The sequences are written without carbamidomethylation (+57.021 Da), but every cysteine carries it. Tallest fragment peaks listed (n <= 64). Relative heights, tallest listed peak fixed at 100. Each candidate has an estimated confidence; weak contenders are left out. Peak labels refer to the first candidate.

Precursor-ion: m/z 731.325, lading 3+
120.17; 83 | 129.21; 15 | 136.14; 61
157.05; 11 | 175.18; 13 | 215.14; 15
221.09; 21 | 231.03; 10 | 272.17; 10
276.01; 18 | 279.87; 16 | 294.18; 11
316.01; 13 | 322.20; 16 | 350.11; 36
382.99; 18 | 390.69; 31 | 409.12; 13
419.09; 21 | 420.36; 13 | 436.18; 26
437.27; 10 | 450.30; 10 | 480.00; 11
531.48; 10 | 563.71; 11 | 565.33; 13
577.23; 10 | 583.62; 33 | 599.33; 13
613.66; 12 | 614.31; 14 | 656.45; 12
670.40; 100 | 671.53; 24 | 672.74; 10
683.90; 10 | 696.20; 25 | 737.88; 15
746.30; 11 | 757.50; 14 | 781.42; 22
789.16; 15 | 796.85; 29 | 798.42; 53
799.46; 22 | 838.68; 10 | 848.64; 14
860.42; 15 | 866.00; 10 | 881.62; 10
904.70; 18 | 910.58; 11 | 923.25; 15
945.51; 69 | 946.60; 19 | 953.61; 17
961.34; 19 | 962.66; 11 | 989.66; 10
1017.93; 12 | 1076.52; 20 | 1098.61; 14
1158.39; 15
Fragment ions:
120.17  Imm-F
136.14  Imm-Y
175.18  y1
221.09  b2
322.20  y2
350.11  b3
436.18  y3
437.27  y3 M+1
565.33  y4-H2O
670.40  y5
671.53  y5 M+1
781.42  y6-NH3
798.42  y6
799.46  y6 M+1
945.51  y7
946.60  y7 M+1
1076.52  y8
Match: YGEMSTLGNYMFQSFNFR
Match confidence: confident
Modified residues: none
Monoisotopic mass: 2190.9503 Da
Intensity explained: 47%
Backbone bonds with an ion: 9 of 17
Protein: Manganese catalase (cat, A0A1S1P8D3)
Organism: Methylorubrum extorquens
Observed mass: 2190.953 Da
Order not shown by the fragments: Y1-G2, M4-Y10, S14-F15

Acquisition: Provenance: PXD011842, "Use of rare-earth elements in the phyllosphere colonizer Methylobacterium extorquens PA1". The analysed material came from Methylorubrum extorquens PA1. The sample: strain: PA1; material: bacterial cells. Enzymatic digestion was performed using trypsin. The mass spectrometer used was Orbitrap Fusion, with HCD as the fragmentation method. The fragment scans are low resolution (about ±0.5 m/z).